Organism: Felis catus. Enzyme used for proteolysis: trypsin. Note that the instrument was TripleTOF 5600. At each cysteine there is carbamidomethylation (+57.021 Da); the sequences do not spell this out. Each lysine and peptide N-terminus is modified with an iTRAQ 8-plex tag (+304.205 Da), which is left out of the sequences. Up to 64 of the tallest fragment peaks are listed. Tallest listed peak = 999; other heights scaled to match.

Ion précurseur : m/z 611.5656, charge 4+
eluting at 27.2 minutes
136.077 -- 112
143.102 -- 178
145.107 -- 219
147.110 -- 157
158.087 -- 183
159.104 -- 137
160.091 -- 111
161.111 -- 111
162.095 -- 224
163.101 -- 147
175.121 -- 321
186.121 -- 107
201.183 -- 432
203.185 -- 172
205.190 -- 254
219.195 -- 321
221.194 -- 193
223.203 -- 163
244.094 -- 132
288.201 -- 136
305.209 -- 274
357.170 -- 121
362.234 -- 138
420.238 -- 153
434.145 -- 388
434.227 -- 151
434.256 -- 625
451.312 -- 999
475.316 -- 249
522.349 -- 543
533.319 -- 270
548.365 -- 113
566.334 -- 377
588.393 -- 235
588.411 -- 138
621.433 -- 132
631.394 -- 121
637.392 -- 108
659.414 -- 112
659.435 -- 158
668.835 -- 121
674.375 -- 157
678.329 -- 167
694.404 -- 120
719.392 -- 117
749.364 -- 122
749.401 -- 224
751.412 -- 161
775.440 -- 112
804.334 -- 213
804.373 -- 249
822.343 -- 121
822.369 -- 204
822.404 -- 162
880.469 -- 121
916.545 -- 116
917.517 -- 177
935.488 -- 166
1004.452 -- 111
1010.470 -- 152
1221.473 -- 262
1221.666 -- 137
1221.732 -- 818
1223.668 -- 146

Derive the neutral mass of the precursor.
Taking the proton mass 1.00728 off the m/z and then multiplying by 4 gives 2442.233 Da.

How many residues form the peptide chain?
17 residues in total.

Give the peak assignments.
y1+ +K (451.312), y3+ +AD (637.392), y4+ +G (694.404), y5+ +G (751.412), y6+ +E (880.469), b1+ +E (434.256), b2+ +V (533.319), b4+ +TD (749.401), b6+ +M[Oxidation]N (1010.470), internal EGG (244.094)

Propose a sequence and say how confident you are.
EVTDM[Oxidation]NLNVINEGGADK (high)

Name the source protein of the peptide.
PH domain-containing protein (NIBAN2, A0ABI7ZUD5), residues 403 to 419.

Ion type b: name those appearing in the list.
b1, b2, b4 and b6.

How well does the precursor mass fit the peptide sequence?
With a calculated m/z of 611.5703, the error comes to -7.7 ppm.

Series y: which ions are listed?
y1, y3, y4, y5 and y6.